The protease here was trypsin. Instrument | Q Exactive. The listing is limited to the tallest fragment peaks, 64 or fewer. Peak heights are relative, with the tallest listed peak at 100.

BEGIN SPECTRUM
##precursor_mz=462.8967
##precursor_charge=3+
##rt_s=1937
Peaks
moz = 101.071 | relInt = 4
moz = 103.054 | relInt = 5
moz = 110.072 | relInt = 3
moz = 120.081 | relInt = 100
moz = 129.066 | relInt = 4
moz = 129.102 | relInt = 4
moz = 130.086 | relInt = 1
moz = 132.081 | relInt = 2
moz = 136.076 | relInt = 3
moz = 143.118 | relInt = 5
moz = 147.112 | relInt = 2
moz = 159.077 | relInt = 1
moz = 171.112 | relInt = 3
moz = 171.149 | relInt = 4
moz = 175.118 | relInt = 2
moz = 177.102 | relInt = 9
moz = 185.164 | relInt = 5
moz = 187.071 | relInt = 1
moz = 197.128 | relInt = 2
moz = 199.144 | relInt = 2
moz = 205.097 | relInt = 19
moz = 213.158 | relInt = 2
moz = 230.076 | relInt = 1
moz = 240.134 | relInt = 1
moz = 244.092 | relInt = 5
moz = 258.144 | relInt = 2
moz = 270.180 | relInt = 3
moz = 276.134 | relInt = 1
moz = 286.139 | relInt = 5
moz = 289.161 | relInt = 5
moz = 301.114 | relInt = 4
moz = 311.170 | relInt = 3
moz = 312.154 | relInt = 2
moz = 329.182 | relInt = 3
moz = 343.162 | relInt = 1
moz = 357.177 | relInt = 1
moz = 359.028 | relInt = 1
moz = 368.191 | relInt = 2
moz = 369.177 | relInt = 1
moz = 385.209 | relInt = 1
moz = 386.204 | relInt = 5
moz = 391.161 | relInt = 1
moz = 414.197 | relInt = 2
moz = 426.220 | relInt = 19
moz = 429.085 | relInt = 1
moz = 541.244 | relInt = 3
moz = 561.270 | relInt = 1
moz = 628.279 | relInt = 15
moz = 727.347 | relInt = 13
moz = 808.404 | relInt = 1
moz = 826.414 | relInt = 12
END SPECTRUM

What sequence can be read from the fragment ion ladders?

Precursor: m/z 462.8967; charge: 3+; neutral mass: 1385.668 Da.

y ions, from the C-terminus, starting at water plus a proton (19.018):
y1 175.118: +156.100 = R
y 289.161: +114.043 = perhaps N, or G + G
y 426.220: +137.059 = H
y 541.244: +115.024 = perhaps D
y 628.279: +87.035 = S
y 727.347: +99.068 = V
y 826.414: +99.067 = V
MH+ minus the last y ion: 560.26 = an unresolved gap

Reading the b ions from the N-terminus, with a proton (1.007) as the start:
b2 205.097: +204.090 = possibly F + G (order not shown)
b3 276.134: +71.037 = A
b4 391.161: +115.027 = D
b6 561.270: +170.109 = possibly A + V, or G + L/I (order not shown)

That gives <gap 204.090>AD<gap 170.109>VVS<gap 115.024>H<gap 114.043>R; these steps do not settle the rest.

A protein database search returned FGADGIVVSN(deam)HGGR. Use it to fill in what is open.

204.090 Da is FG, whose residues add up to 204.090.
170.109 Da is GI, whose residues add up to 170.106.
115.024 Da is N(deam), whose residues add up to 115.027.
114.043 Da is GG, whose residues add up to 114.043.
Calculated mass 1385.669 Da; observed 1385.668 Da.

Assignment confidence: almost certain
Peak labels: imm. F (120.081), y4 (426.220), b2 (205.097), y6 (628.279), y7 (727.347), y8 (826.414), a2 (177.102), int(DGI) (286.139), int(GAD) (244.092), int(IV-28) (185.164), y3 (289.161), int(GI-28) (143.118), int(GA) (129.066), int(GADG) (301.114), int(VV-28) (171.149), int(GA-28) (101.071), y5 (541.244), int(GI) (171.112), imm. H (110.072), int(GIV) (270.180), int(VV) (199.144), y1 (175.118), int(IV) (213.158), b4 (391.161), int(ADGI) (357.177), int(AD) (187.071), int(DGIV) (385.209), y8-18 (808.404), int(AD-28) (159.077), b6 (561.270), b3 (276.134)